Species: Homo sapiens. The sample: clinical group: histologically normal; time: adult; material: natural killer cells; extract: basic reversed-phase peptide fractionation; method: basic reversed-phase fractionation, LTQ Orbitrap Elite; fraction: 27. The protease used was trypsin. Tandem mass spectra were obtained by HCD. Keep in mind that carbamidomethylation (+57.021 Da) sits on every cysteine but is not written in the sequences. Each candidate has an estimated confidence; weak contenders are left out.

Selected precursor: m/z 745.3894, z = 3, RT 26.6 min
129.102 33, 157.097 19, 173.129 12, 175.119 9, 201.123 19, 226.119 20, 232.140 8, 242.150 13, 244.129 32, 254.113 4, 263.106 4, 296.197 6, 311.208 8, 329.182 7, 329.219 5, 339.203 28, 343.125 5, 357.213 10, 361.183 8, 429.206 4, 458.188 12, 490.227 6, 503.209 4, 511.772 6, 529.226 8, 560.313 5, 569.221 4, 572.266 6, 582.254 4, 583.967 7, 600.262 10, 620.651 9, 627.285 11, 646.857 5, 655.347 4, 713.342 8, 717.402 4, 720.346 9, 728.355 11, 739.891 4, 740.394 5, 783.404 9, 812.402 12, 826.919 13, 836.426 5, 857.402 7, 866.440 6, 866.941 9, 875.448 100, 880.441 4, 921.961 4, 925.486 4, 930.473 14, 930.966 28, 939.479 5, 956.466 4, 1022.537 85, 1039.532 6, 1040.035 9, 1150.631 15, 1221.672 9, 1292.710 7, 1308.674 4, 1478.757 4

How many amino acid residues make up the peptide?
The peptide has 21 residues.

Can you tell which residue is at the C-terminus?
Arginine, symbol R.

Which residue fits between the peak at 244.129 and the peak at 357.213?
The gap is 113.084, which matches leucine or isoleucine (L/I), residue mass 113.084.

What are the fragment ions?
129.10 a1 | 157.10 b1 | 173.13 int SL-CO | 175.12 y1 | 201.12 int SL | 226.12 b2-H2O | 232.14 y2 | 242.15 int LQ | 244.13 b2 | 329.18 int SLQ | 329.22 a3 | 339.20 b3-H2O | 357.21 b3 | 361.18 y3 | 458.19 int PSSGE | 490.23 y4 | 511.77 y9++ | 529.23 int PSSGEA | 627.29 y5 | 646.86 y12++ | 655.35 b13++ | 739.89 y14++ | 740.39 b15++ | 783.40 y15++ | 812.40 y7 | 826.92 y16++ | 866.44 y17-H2O++ | 866.94 y17-NH3++ | 875.45 y17++ | 925.49 y8 | 930.47 y18-H2O++ | 930.97 y18-NH3++ | 939.48 y18++ | 1022.54 y9 | 1039.53 y20++ | 1040.04 y20++ isotope | 1150.63 y10 | 1221.67 y11 | 1292.71 y12

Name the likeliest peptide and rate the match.
[Carbamyl]-LSLQPSSGEAAKPLGKHEEGR, 99%

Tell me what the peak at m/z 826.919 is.
m/z 826.919 is labelled y16++, which refers to the last 16 residues (SSGEAAKPLGKHEEGR), charge 2+.

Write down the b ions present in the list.
b1, b2, b3, b13 and b15.